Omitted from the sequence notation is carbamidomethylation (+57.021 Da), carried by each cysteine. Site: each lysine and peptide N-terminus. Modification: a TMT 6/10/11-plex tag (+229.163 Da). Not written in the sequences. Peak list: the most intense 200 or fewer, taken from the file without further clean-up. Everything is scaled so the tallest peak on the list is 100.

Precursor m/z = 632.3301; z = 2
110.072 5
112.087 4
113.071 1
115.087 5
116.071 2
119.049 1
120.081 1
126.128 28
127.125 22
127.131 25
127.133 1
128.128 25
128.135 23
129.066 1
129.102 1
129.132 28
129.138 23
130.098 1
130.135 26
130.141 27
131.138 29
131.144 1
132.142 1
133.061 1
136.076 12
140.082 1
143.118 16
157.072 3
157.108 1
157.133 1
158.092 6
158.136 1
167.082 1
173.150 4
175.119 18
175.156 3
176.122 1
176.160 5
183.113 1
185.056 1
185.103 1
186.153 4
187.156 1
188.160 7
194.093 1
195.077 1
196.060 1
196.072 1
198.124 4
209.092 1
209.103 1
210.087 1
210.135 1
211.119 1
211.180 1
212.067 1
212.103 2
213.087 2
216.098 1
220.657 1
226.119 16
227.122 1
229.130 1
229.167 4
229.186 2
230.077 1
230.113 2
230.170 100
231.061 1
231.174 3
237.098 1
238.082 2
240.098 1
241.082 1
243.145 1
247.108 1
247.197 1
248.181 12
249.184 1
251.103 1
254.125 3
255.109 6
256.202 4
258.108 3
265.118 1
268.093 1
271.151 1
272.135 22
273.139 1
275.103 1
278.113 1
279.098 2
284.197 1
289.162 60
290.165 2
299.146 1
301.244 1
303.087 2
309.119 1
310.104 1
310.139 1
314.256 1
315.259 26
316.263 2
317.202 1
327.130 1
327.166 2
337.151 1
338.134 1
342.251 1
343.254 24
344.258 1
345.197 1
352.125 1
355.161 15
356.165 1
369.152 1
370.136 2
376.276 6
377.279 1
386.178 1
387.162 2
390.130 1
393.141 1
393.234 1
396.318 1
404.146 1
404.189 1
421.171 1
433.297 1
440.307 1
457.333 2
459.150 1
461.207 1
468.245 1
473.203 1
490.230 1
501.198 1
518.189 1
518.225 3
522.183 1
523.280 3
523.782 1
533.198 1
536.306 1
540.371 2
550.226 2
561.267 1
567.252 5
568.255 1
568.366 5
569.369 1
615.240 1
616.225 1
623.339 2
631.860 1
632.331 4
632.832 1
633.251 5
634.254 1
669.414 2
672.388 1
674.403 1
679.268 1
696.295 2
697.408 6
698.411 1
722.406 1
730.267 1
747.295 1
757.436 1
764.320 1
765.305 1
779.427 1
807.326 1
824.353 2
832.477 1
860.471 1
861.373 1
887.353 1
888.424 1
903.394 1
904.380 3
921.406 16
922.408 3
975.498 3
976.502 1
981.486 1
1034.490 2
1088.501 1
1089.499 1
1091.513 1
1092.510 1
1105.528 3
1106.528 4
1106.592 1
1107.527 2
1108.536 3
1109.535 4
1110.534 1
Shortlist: {"LPQEYDNR": 0.99}
Precursor error: -0.1 ppm
Bonds covered: 7 of 7
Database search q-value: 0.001
Taxon: Plasmodium falciparum
Measured neutral mass: 1262.646 Da
Peak identities: 175.119 (y1), 289.162 (y2), 404.189 (y3), 567.252 (y4), 696.295 (y5), 824.353 (y6), 921.406 (y7), 461.207 (y7^2), 343.254 (b1), 440.307 (b2), 568.366 (b3), 697.408 (b4), 860.471 (b5), 975.498 (b6), 157.108 (y1-H2O), 158.092 (y1-NH3), 271.151 (y2-H2O), 272.135 (y2-NH3), 386.178 (y3-H2O), 387.162 (y3-NH3), 550.226 (y4-NH3), 679.268 (y5-NH3), 807.326 (y6-NH3), 903.394 (y7-H2O), 904.380 (y7-NH3), 315.259 (a1), 540.371 (a3), 669.414 (a4), 832.477 (a5), 632.331 (prec^2), 198.124 (internal-PQ-CO), 226.119 (internal-PQ), 230.077 (internal-DN), 230.113 (internal-QE-CO), 240.098 (internal-QE-H2O), 251.103 (internal-YD-CO), 258.108 (internal-QE), 279.098 (internal-YD), 337.151 (internal-PQE-H2O), 355.161 (internal-PQE), 393.141 (internal-YDN), 421.171 (internal-QEY), 518.225 (internal-PQEY), 522.183 (internal-EYDN), 633.251 (internal-PQEYD), 747.295 (internal-PQEYDN), 112.087 (imm. R-NH3), 136.076 (imm. Y), 230.170 (tag ion), 126.128 (tag reporter), 127.125 (tag reporter), 127.131 (tag reporter), 127.133 (tag reporter), 128.128 (tag reporter), 128.135 (tag reporter), 129.132 (tag reporter), 129.138 (tag reporter), 130.135 (tag reporter), 130.141 (tag reporter), 131.138 (tag reporter), 131.144 (tag reporter), 132.142 (tag reporter isotope), 176.122 (y1 isotope), 227.122 (internal-PQ isotope), 231.174 (tag ion isotope), 273.139 (y2-NH3 isotope), 290.165 (y2 isotope), 316.263 (a1 isotope), 344.258 (b1 isotope), 356.165 (internal-PQE isotope), 568.255 (y4 isotope), 569.369 (b3 isotope), 632.832 (prec^2 isotope), 634.254 (internal-PQEYD isotope), 698.411 (b4 isotope), 922.408 (y7 isotope), 976.502 (b6 isotope)

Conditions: Material from Plasmodium falciparum was analysed. Sample conditions: run type: fraction series; material: live cells; treatment: SC83288 dose series and vehicle (DMSO); thermal challenge temperature: 37 °C; TMT channels: 10-point SC83288 concentration range and DMSO; fraction: 8. The protease here was trypsin. Instrument used: Q Exactive. Fragmentation used: HCD.